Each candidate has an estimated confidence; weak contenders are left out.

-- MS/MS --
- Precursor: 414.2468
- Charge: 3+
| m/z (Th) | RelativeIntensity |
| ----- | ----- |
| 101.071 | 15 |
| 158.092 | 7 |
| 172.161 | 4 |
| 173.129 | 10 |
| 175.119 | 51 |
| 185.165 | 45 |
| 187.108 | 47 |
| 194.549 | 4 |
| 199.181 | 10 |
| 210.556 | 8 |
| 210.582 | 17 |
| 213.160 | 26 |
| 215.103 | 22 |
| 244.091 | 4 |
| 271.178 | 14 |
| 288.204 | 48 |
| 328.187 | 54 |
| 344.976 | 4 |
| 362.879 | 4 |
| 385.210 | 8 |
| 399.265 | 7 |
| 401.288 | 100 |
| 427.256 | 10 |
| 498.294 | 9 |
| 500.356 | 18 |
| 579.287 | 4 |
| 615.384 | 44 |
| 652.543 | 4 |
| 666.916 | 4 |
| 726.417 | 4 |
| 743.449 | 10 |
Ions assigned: y(1) 175.12; y(2) 288.20; y(3) 401.29; y(4) 500.36; y(5) 615.38; y(6) 743.45; b(2) 213.16; b(3) 328.19; b(4) 427.26; b(5) 498.29; y(1)-17 158.09; y(2)-17 271.18; y(6)-17 726.42; a(2) 185.17; internal-VD-28 187.11; internal-VD 215.10; internal-QD 244.09; internal-VDVA 385.21; immonium Q 101.07
Call: LVDVAQDVIIR
ID confidence: 0.99
Formula: C55H97N15O17 | Monoisotopic mass: 1239.7187 Da | Bonds covered: 9 of 10 | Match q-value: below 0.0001 | Protein: DNA-directed RNA polymerase subunit beta' (rpoC, P37871) | Protein positions: 804-814 | Organism: Bacillus subtilis | Neutral mass: 1239.719 Da | Order not shown by the fragments: L1-V2

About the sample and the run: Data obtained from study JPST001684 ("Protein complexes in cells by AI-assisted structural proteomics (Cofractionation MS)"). Taxon: Bacillus subtilis subsp. subtilis str. 168. Experimental condition: strain: 168. Protease used: trypsin. Data were collected on Q Exactive.